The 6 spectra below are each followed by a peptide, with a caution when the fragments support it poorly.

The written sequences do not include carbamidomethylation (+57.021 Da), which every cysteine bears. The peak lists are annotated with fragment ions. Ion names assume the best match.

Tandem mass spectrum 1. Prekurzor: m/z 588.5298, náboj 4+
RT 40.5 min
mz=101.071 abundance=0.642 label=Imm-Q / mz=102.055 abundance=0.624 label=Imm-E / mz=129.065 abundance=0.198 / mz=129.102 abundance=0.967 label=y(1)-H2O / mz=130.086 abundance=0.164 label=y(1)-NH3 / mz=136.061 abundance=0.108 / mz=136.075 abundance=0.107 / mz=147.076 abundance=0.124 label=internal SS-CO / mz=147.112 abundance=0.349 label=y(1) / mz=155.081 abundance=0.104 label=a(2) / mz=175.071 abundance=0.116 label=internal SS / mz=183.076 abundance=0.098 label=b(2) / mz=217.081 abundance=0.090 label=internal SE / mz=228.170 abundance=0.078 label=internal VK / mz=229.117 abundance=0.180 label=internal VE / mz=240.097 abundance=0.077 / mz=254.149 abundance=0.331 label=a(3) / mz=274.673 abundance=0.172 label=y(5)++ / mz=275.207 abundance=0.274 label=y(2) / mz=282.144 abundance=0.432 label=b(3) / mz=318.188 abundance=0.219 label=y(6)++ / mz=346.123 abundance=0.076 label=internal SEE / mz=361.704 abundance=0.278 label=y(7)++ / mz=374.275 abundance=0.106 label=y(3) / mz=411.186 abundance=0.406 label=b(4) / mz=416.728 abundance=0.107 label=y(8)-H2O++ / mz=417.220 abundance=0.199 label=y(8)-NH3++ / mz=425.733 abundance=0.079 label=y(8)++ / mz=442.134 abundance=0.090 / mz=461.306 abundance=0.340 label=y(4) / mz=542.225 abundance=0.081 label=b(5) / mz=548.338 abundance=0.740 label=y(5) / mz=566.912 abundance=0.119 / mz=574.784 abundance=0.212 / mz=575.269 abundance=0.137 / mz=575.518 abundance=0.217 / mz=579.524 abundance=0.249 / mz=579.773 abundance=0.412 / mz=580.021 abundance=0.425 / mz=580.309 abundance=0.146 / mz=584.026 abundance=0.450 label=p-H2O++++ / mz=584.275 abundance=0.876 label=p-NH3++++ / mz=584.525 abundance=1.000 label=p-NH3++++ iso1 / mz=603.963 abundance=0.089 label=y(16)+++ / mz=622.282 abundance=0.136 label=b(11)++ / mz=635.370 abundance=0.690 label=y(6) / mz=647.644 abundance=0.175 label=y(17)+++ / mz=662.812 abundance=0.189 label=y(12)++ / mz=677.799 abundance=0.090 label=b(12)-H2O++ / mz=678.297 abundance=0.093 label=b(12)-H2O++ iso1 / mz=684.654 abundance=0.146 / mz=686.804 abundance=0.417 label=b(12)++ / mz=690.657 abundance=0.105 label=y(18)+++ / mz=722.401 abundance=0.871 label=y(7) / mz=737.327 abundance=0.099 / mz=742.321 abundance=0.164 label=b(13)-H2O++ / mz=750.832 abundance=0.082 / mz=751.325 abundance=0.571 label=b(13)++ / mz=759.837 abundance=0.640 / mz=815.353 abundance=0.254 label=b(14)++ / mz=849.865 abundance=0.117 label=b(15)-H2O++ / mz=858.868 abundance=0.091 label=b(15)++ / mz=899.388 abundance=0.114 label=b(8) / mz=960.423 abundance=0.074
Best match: [Gln->pyro-Glu]-QAVEMKNDKSEEEQSSSSVKK [0.99]

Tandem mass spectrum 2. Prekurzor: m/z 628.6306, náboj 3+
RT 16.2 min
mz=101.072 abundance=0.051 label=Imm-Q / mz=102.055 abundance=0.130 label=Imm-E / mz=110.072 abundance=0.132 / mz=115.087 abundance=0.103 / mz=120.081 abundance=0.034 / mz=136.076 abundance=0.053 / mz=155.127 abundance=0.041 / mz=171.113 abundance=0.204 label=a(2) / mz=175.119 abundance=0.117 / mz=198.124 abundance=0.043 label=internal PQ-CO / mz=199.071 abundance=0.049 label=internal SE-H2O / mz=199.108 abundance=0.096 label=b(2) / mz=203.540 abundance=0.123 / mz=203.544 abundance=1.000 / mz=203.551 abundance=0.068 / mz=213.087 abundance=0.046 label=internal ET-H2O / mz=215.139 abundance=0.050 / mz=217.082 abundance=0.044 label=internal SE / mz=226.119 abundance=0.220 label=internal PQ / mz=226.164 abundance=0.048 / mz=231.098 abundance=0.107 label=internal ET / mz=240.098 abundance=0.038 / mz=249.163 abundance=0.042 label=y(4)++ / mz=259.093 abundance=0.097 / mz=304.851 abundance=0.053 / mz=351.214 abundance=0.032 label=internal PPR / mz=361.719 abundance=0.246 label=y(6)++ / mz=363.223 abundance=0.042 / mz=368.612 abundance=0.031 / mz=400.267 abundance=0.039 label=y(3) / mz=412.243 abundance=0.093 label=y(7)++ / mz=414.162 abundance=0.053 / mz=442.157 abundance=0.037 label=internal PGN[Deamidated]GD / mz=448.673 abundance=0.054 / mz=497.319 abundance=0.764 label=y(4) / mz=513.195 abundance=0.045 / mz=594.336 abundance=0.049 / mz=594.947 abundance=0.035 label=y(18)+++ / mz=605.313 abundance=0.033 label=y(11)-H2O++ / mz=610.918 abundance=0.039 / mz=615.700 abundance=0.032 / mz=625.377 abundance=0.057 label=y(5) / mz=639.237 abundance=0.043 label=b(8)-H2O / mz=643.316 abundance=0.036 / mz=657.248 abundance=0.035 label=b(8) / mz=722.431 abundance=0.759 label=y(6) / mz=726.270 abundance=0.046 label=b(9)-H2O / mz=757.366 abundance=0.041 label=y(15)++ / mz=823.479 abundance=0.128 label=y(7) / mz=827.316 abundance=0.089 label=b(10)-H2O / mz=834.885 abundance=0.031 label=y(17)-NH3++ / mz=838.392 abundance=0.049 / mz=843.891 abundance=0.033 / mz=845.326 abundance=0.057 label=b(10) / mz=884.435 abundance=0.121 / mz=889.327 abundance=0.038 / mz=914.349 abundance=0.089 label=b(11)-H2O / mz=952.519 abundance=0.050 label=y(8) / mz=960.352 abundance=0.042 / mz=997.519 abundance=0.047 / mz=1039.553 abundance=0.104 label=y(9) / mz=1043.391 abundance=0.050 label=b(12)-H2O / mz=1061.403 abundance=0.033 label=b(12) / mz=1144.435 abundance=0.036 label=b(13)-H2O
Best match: TPGN[Deamidated]GDGGSTSETPQPPRK [0.99]

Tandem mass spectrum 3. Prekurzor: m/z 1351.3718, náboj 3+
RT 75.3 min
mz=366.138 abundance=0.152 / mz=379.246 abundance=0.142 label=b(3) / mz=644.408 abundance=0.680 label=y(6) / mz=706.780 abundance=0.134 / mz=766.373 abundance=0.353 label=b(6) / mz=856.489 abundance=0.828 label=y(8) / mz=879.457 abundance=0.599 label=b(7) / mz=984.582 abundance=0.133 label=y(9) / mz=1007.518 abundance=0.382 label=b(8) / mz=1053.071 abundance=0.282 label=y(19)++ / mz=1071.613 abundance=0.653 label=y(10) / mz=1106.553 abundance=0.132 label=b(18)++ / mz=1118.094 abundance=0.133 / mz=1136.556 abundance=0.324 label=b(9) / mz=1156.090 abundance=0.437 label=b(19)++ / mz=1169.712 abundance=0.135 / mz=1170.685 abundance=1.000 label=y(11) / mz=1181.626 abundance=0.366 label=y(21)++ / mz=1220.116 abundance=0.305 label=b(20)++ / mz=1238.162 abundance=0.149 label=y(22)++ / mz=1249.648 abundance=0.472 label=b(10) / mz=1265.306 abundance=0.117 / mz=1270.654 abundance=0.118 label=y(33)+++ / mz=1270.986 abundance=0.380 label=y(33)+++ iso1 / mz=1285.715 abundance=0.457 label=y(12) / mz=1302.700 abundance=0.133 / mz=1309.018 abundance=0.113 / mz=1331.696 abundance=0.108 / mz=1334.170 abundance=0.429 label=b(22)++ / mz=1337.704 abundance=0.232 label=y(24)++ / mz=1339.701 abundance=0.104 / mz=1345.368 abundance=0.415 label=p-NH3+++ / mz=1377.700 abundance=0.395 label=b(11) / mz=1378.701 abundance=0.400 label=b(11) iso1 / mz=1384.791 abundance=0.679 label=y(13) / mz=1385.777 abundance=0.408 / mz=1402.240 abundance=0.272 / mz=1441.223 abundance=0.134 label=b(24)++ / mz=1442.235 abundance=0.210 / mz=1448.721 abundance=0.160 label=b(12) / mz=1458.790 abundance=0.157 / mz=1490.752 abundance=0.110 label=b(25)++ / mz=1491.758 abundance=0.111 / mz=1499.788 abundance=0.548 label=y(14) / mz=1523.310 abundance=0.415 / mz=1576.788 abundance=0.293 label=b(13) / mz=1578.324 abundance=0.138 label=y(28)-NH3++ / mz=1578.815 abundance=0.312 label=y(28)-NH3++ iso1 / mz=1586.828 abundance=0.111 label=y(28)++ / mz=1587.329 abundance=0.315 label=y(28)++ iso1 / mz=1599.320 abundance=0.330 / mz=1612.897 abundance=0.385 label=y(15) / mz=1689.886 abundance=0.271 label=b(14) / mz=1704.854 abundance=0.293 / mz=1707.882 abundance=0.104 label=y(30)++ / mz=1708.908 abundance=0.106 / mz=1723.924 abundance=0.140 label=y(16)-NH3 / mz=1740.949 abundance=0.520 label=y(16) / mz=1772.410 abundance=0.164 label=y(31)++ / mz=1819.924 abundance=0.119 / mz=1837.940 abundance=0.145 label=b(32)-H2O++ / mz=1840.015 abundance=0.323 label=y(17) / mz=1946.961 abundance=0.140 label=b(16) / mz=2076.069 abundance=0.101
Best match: KLHEEEIQELQAQIQEQHVQIDVDVSKPDLTAALR at M+1 [0.90]

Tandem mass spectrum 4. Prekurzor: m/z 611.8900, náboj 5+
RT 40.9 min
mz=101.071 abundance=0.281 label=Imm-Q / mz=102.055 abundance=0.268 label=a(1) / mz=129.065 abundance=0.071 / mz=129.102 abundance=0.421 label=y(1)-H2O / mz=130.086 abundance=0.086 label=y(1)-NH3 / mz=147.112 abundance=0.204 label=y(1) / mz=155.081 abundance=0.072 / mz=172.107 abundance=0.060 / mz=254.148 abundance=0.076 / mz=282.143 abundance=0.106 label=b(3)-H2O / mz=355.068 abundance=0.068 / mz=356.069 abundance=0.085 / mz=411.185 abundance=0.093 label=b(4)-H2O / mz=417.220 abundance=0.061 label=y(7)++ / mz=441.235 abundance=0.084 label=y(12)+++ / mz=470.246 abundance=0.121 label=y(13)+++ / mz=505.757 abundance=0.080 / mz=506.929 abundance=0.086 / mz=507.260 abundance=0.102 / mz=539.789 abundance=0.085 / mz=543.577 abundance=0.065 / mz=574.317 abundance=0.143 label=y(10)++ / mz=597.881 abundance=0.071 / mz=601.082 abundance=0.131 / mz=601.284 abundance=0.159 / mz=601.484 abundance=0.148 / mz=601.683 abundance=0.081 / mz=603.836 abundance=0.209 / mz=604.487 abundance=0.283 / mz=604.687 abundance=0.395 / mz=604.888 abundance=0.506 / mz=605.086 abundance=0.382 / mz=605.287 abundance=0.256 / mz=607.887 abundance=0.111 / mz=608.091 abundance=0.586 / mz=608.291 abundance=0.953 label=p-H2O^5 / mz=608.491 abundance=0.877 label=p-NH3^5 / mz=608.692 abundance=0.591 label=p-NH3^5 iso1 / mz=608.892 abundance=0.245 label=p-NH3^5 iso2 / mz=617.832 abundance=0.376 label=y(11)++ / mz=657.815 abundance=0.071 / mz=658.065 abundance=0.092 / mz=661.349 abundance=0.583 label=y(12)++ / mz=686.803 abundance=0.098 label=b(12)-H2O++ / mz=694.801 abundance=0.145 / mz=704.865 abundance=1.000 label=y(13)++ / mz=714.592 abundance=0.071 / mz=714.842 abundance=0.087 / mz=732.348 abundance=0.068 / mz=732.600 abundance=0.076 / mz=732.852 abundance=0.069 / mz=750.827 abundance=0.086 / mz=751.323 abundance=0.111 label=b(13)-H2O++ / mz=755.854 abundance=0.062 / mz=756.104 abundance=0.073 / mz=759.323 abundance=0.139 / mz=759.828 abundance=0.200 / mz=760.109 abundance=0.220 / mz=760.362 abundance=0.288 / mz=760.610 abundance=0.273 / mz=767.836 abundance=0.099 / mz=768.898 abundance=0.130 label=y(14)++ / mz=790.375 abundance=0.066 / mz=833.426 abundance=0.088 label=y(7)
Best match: Q[Deamidated]AVEMKNDKSEEEQSSSSVKKDETNVK [0.45] or QAVEMKN[Deamidated]DKSEEEQSSSSVKKDETNVK [0.20] or QAVEMKNDKSEEEQSSSSVKKDETNVK at M+1 [0.15] or QAVEMKNDKSEEEQ[Deamidated]SSSSVKKDETNVK [0.05]

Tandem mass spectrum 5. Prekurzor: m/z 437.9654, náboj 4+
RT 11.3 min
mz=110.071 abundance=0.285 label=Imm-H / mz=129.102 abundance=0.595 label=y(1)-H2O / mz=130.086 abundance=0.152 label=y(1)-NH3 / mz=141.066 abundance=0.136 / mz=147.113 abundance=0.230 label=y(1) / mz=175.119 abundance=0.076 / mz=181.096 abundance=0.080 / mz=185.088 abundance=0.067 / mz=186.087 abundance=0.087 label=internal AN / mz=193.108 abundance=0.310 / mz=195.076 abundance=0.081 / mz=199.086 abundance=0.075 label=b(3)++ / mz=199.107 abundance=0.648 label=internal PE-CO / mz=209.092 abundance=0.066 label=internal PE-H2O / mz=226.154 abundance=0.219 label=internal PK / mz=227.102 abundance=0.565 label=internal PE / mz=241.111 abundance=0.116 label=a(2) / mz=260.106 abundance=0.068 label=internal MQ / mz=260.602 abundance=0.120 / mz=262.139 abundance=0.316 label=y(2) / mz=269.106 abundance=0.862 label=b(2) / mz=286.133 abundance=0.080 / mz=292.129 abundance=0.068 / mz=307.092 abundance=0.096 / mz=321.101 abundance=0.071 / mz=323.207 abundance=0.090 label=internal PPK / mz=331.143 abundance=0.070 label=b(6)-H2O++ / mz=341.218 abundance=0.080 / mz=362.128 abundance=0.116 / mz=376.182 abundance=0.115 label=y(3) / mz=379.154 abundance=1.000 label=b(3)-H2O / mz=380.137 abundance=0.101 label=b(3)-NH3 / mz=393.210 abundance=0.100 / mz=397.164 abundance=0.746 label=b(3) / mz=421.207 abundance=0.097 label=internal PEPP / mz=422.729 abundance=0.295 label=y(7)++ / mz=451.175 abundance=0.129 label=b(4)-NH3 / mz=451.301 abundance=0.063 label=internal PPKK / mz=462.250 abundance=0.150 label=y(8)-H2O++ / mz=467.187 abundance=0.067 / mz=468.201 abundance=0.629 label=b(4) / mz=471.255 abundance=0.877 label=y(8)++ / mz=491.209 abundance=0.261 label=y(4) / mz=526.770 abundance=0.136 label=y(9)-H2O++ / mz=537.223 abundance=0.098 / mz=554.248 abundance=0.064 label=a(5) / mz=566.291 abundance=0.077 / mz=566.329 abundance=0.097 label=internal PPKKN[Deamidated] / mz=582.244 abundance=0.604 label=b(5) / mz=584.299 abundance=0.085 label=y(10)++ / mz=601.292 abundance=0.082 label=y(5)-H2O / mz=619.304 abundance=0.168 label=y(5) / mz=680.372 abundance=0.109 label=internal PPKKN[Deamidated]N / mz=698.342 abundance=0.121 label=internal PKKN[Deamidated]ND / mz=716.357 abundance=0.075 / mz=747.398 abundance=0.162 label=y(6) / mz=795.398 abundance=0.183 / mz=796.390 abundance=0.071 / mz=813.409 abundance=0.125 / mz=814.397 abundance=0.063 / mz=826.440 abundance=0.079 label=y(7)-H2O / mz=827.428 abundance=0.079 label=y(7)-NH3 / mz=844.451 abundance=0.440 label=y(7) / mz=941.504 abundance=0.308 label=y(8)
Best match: HMQANPEPPKKN[Deamidated]NDK [0.90] or HMQANPEPPKKNN[Deamidated]DK [0.10]
Too few site-determining ions to place the modification firmly.

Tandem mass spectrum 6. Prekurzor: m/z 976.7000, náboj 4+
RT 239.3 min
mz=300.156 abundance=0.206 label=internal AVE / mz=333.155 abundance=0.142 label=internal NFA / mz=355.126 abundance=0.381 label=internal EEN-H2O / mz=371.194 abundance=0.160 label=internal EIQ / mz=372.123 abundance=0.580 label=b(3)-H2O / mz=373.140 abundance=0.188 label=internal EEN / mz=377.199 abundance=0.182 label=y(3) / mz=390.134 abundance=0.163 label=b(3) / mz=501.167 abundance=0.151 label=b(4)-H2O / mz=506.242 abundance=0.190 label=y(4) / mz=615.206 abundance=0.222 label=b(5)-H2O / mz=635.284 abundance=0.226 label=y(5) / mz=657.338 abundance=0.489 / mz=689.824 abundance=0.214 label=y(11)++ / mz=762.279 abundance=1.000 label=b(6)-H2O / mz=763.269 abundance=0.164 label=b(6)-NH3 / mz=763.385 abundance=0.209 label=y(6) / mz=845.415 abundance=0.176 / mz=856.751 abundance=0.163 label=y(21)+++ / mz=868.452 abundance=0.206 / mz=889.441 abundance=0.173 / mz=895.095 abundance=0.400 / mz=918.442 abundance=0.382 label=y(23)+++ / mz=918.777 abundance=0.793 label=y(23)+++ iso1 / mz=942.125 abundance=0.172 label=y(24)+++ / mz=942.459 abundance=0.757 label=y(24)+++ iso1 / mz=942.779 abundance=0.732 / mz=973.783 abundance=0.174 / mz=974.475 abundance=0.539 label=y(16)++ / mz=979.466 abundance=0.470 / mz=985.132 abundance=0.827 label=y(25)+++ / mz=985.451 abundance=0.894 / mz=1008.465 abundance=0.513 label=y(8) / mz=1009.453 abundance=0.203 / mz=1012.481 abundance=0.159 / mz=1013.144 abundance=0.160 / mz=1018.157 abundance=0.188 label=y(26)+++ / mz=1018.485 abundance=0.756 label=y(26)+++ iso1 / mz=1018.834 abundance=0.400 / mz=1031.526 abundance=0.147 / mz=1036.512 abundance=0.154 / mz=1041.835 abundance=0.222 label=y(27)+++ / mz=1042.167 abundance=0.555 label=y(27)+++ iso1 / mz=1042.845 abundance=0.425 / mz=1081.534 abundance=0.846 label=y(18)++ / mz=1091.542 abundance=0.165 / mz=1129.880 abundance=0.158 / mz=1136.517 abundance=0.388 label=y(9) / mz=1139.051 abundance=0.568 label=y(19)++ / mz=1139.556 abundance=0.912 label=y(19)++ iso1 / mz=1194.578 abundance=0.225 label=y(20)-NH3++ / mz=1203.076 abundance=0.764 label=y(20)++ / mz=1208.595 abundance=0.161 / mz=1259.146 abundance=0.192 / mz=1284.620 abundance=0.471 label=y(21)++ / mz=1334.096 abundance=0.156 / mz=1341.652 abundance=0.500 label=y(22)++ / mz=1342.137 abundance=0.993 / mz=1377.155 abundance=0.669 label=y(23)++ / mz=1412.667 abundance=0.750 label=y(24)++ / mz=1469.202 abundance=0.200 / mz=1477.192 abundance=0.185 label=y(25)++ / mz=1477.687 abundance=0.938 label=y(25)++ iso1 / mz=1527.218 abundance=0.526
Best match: EMEENFAVEAANYQDTIGRLQDEIQNMKEEMAR at M+1 [0.90]

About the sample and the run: Taxon: Homo sapiens. Proteolytic enzyme: trypsin. The spectra were recorded with HCD fragmentation.